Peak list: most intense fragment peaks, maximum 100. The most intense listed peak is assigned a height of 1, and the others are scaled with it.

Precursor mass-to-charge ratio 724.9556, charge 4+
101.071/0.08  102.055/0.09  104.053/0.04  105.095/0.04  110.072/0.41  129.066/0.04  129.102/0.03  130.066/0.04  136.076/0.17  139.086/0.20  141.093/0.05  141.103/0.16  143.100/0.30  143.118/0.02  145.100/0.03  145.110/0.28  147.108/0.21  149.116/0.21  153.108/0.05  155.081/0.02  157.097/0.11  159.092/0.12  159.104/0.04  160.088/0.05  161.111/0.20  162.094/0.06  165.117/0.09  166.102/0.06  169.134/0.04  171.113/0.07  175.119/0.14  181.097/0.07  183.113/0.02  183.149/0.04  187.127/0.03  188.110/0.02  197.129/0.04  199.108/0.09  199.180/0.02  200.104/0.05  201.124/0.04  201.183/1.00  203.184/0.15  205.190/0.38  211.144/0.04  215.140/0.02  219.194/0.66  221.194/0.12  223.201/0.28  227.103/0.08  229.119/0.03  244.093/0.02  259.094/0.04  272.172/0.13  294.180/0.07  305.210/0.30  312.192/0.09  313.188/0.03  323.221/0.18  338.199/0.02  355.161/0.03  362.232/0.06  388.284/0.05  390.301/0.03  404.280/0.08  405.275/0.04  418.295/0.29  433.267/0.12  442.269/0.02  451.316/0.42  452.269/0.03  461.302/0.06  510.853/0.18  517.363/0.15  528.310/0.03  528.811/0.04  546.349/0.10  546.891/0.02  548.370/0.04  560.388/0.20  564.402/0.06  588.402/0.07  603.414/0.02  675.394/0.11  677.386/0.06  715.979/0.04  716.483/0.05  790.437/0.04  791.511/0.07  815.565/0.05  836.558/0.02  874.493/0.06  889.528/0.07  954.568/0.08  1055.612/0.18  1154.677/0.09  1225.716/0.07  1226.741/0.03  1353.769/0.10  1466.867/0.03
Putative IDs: {"[+304.2054]-LVAK[+304.2054]VPTLIGAAVTYSK[+304.2054]PR": "firm"}
Mods: an iTRAQ 8-plex tag on the N-terminus, an iTRAQ 8-plex tag on K4 and an iTRAQ 8-plex tag on K17 | Elemental formula: C113[13C]21H230N33[15N]3O33 | Calculated monoisotopic mass: 2895.8042 Da | Intensity explained: 26% | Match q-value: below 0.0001 | Neutral mass: 2895.793 Da | Order not shown by the fragments: P6-L8, G10-A11, S16-K17
Peaks accounted for: 305.210 [tag ion] | 418.295 [b1+] | 560.388 [b5++] | 510.853 [b4++] | 1055.612 [y6+] | 136.076 [imm(Y)] | 517.363 [b2+] | 175.119 [y1+] | 272.172 [y2+] | 1353.769 [y10+] | 1154.677 [y7+] | 312.192 [int(PTL)] | 954.568 [y5+] | 294.180 [int(PTL-H2O)] | 889.528 [y14++] | 791.511 [y4+] | 1225.716 [y8+] | 588.402 [b3+] | 677.386 [y10++] | 716.483 [b8++ isotope] | 200.104 [int(GAA)] | 715.979 [b8++] | 528.811 [y6++ isotope] | 390.301 [a1+] | 1466.867 [y11+] | 313.188 [int(IGAA)] | 528.310 [y6++] | 836.558 [b11++] | 603.414 [int(VAK[+304.2054])]

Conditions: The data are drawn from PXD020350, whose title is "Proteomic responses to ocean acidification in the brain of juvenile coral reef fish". Organism: Acanthochromis polyacanthus. The sample: material: whole brain; time: juvenile, 5 weeks old; extract: protein, tryptic peptides, SCX fractionated; mixed channels: control and elevated CO2 (short-term, long-term, inter-generational) for sensitive and tolerant parental phenotypes. Proteins were cut into peptides with trypsin. Which instrument? Q Exactive HF.